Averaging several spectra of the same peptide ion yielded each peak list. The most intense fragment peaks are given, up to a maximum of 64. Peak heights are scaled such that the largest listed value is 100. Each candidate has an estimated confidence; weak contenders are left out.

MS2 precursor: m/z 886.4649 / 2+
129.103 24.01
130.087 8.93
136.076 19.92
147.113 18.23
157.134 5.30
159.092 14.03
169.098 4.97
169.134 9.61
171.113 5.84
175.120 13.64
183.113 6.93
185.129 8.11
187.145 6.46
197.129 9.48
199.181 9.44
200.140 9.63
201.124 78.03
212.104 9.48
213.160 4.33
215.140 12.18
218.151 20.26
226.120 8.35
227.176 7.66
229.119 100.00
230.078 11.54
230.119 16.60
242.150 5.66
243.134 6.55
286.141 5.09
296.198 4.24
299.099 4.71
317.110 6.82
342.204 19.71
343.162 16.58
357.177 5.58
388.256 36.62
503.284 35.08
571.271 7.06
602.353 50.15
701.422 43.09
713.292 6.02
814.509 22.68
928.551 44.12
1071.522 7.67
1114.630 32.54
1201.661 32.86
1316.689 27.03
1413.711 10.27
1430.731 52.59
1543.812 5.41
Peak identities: y1-H2O 129.103, y1-NH3 130.087, y1 147.113, LA-CO internal 157.134, imm. W 159.092, GL internal 171.113, LA internal 185.129, LI-CO internal 199.181, y2-H2O 200.140, a2 201.124, LV internal 213.160, y2 218.151, LI internal 227.176, b2 229.119, ND internal 230.078, b2 iso1 230.119, GLA internal 242.150, DGL internal 286.141, NDS-H2O internal 299.099, NDS internal 317.110, b3 342.204, IND internal 343.162, DGLA internal 357.177, y4 388.256, y5 503.284, b5 571.271, y6 602.353, y7 701.422, y8 814.509, y9 928.551, b9 1071.522, y10 1114.630, y11 1201.661, y12 1316.689, y13-NH3 1413.711, y13 1430.731, y14 1543.812
What it could be:
1) DLINDSWNLVVDGLAK, 99%
Mods: none
Formula: C79H126N20O26
Monoisotopic mass: 1770.9152 Da
Intensity explained: 87%
Residues the ladder does not order: D1-L2, G13-L14

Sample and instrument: This sample is of Escherichia coli origin. MS/MS fragmentation: HCD.